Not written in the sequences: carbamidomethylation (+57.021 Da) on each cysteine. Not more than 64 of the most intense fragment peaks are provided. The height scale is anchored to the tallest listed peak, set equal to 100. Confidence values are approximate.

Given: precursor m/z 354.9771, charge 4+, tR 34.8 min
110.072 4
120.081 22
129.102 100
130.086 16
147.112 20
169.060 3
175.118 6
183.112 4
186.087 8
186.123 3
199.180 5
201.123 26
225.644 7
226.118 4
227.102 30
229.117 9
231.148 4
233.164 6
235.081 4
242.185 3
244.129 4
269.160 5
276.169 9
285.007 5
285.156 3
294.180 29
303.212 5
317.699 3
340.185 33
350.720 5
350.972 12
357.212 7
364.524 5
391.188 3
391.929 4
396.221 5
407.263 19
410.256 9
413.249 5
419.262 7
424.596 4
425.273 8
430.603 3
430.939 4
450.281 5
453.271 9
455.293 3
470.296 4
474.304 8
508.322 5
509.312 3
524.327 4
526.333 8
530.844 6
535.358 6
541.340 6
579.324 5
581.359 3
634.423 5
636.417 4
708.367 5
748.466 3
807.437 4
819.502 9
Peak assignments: imm F at 120.081, y1-H2O at 129.102, y1-NH3 at 130.086, y1 at 147.112, internal-AN at 186.087, internal-DL-CO at 201.123, b2-H2O at 226.118, b2-NH3 at 227.102, internal-DL at 229.117, internal-LK at 242.185, b2 at 244.129, y2-H2O at 276.169, internal-ANV at 285.156, y2 at 294.180, b3-NH3 at 340.185, precursor-NH3^4+ at 350.720, b3 at 357.212, y10^3+ at 391.929, y3 at 407.263, y7^2+ at 410.256, internal-KANV at 413.249, b4-NH3 at 453.271, internal-NVKI at 455.293, b4 at 470.296, y8^2+ at 474.304, y9^2+ at 530.844, y4 at 535.358, b5-NH3 at 581.359, y5 at 634.423, y6 at 748.466, y7 at 819.502
Assignment: KDLLKANVKIFK, probability 0.99
Chemical formula: C67H117N17O16
Precursor error: -5.0 ppm
Backbone bonds with an ion: 10 of 11
Protein match: Malate dehydrogenase, cytoplasmic (MDH1, P40925)
Taxon: Homo sapiens
Measured neutral mass: 1415.879 Da
Order taken from the database: K1-D2

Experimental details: The specimen is from Homo sapiens. The proteins were cleaved with trypsin. The method of fragmentation was HCD.